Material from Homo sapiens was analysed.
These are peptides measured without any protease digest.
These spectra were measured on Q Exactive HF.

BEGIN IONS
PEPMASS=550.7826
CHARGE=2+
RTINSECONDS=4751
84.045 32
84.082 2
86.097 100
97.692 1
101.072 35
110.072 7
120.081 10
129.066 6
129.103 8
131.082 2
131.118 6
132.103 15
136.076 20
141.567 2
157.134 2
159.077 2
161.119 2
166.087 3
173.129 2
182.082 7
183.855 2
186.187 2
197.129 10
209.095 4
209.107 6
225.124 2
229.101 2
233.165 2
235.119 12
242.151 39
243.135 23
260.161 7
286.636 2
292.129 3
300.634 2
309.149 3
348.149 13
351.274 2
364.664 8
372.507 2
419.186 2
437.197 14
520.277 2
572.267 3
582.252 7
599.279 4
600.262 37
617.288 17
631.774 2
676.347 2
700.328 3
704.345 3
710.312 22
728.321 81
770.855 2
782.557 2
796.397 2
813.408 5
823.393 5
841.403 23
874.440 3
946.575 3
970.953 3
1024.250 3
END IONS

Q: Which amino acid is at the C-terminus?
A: Leucine or isoleucine [L/I].

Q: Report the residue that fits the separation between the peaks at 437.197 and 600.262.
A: The gap amounts to 163.065; the matching residue is tyrosine (Y) at residue mass 163.063.

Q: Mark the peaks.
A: 84.045 [immonium Q-17]; 86.097 [immonium L/I]; 101.072 [immonium Q]; 110.072 [immonium H]; 132.103 [y1]; 136.076 [immonium Y]; 229.101 [int(PM)]; 235.119 [b2]; 242.151 [y2-18]; 243.135 [y2-17]; 260.161 [y2]; 292.129 [int(YQ)]; 300.634 [b5^2+]; 348.149 [b3-18]; 364.664 [b6^2+]; 419.186 [b4-18]; 437.197 [b4]; 572.267 [a5]; 582.252 [b5-18]; 600.262 [b5]; 700.328 [a6]; 704.345 [int(PMAYQL)]; 710.312 [b6-18]; 728.321 [b6]; 813.408 [a7]; 823.393 [b7-18]; 841.403 [b7]

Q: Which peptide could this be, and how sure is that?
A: HPMAYQLQL (99%)

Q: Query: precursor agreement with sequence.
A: The m/z should be 550.7815 in theory, so the error is +2.0 ppm.

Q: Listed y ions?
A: y1 and y2.